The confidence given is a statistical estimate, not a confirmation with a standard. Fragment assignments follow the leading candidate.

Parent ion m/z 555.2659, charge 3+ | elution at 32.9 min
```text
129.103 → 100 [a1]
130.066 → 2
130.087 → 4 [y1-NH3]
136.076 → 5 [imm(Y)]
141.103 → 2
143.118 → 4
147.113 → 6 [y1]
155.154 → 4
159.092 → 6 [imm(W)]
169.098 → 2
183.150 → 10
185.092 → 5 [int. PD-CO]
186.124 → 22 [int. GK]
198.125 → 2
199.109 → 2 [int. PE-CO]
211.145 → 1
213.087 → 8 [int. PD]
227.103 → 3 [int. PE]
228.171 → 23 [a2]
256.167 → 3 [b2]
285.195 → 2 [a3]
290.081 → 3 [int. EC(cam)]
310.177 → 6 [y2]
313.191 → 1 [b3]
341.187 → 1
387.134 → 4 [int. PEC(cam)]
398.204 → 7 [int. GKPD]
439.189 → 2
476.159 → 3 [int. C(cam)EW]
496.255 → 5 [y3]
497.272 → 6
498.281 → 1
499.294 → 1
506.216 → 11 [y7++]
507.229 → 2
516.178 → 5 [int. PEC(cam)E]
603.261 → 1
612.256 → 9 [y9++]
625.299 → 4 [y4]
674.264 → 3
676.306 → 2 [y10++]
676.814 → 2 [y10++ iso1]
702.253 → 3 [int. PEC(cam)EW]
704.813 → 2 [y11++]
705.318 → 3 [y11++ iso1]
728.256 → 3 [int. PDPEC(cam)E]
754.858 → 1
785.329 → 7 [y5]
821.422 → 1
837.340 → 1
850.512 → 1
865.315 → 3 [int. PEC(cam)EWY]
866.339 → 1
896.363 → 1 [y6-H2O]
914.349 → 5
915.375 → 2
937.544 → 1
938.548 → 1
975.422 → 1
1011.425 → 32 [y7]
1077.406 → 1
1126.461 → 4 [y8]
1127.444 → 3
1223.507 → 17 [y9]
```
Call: (cam)-VVGKPDPEC(cam)EWYK (medium, 75%)
Precursor neutral mass: 1662.776 Da

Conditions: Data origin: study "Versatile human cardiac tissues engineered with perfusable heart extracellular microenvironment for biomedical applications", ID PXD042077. The sample originates from Sus scrofa domesticus. Conditions of this sample: material: decellularized heart extracellular matrix hydrogel. Digestion protease: trypsin. The spectra come from Q Exactive HF, and fragmentation was by HCD.